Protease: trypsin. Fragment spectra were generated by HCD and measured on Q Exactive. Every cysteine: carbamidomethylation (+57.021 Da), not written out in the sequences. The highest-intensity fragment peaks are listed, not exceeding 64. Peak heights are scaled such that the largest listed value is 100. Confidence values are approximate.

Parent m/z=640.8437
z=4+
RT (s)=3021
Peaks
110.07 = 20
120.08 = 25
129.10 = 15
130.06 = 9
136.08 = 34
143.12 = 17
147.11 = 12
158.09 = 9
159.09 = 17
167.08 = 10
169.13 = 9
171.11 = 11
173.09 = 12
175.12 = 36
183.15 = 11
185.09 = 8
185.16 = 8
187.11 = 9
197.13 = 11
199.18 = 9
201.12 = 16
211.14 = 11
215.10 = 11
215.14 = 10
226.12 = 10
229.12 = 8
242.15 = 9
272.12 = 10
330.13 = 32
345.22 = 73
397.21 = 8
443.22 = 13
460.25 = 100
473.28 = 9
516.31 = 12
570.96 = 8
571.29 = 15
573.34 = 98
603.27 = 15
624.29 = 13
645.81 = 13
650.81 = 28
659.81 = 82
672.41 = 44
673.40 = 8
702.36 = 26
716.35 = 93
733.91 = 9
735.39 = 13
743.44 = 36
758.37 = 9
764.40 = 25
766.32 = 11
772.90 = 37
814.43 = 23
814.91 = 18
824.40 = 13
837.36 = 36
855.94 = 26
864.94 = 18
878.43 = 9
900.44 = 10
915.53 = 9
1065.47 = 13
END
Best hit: IPVFHDDQHGTAIITTAAVLN(deam)GLR (very strong)
Mods: deamidation on N21 | Molecular formula: C114H182N32O35 | Error: +0.5 ppm | Matched intensity: 67% | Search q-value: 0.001 | Observed mass: 2559.346 Da
Peaks accounted for: imm. H = 110.07 | imm. F = 120.08 | int AV-CO = 143.12 | y1-NH3 = 158.09 | int PV-CO = 169.13 | int AV = 171.11 | int TA = 173.09 | y1 = 175.12 | a2 = 183.15 | int PV = 197.13 | int LN(deam)-CO = 201.12 | b2 = 211.14 | int IT = 215.14 | int LN(deam) = 229.12 | int AAV = 242.15 | y3 = 345.22 | y4-NH3 = 443.22 | y4 = 460.25 | y5 = 573.34 | b11++ = 624.29 | b12-H2O++ = 650.81 | b12++ = 659.81 | y6 = 672.41 | b13++ = 716.35 | y7 = 743.44 | b14++ = 772.90 | b15-H2O++ = 814.43 | b15-NH3++ = 814.91 | b7 = 824.40 | b16-H2O++ = 864.94 | b17-H2O++ = 900.44 | y9 = 915.53